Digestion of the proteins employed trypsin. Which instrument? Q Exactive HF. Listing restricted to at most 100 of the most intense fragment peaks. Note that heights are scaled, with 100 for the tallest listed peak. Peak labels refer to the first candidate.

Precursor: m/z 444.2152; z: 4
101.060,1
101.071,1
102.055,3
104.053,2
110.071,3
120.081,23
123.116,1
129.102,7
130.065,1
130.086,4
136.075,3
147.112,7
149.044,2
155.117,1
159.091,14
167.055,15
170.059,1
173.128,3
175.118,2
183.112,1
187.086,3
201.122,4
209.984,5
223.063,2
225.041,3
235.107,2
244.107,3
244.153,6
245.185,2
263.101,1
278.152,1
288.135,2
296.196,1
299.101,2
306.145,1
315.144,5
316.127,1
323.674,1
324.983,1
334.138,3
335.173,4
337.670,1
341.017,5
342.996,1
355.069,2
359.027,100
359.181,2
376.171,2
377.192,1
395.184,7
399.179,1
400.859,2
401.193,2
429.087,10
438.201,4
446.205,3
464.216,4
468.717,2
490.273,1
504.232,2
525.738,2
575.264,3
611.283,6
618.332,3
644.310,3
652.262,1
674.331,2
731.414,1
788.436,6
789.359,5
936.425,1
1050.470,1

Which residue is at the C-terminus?
That is lysine (K).

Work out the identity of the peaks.
imm. Q = 101.071, imm. E = 102.055, imm. M = 104.053, imm. H = 110.071, imm. F = 120.081, y1-H2O = 129.102, y1-NH3 = 130.086, y1 = 147.112, b4-NH3++ = 244.107, y2 = 278.152, b5++ = 288.135, y5++ = 306.145, internal-FEG-H2O = 316.127, internal-FEG = 334.138, y3 = 335.173, b6++ = 337.670, b3 = 376.171, b7++ = 395.184, y4-H2O = 446.205, y4 = 464.216, b8++ = 468.717, b4 = 504.232, b9++ = 525.738, b5 = 575.264, y5 = 611.283, b6 = 674.331, b7 = 789.359, b8 = 936.425, b9 = 1050.470

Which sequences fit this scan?
THHQAVDFNIFEGMK
Confidence: high, 99%

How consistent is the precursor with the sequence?
Error in ppm: +0.7 (calculated m/z 444.2149).